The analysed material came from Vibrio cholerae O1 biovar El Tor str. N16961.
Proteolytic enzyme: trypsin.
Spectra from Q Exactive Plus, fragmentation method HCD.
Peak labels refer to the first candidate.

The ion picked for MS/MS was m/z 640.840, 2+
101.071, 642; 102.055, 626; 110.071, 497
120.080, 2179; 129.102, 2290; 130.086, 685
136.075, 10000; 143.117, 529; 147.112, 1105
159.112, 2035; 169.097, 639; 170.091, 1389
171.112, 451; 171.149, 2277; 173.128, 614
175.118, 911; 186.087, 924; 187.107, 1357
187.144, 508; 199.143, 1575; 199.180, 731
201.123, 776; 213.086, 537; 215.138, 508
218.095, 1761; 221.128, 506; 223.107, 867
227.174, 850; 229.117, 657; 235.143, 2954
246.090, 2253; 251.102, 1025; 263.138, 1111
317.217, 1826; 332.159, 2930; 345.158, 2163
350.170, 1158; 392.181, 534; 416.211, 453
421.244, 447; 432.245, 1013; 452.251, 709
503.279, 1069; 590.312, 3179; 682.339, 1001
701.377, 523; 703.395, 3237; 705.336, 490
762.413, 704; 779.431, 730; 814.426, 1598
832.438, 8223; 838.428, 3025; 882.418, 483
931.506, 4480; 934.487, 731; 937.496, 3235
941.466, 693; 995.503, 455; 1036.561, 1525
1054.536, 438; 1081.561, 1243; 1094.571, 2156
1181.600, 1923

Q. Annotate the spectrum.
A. {"102.055": "imm. E", "129.102": "y1-H2O", "130.086": "y1-NH3", "136.075": "imm. Y", "143.117": "internal-GL-CO", "147.112": "y1", "159.112": "a2", "169.097": "b2-H2O", "171.112": "internal-GL", "173.128": "internal-LS-CO", "187.107": "b2", "201.123": "internal-LS", "223.107": "internal-SY-CO", "229.117": "internal-VE", "235.143": "internal-YV-CO", "251.102": "internal-SY", "263.138": "internal-YV", "317.217": "y3", "332.159": "b3-H2O", "350.170": "b3", "392.181": "internal-YVE", "432.245": "y4", "503.279": "y5", "590.312": "y6", "703.395": "y7", "814.426": "y8-H2O", "832.438": "y8", "931.506": "y9", "1094.571": "y10", "1181.600": "y11"}

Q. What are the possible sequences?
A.
* VSYVELSADGLK (very strong, 99%)

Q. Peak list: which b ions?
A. b2 and b3.

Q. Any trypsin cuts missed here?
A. No missed sites.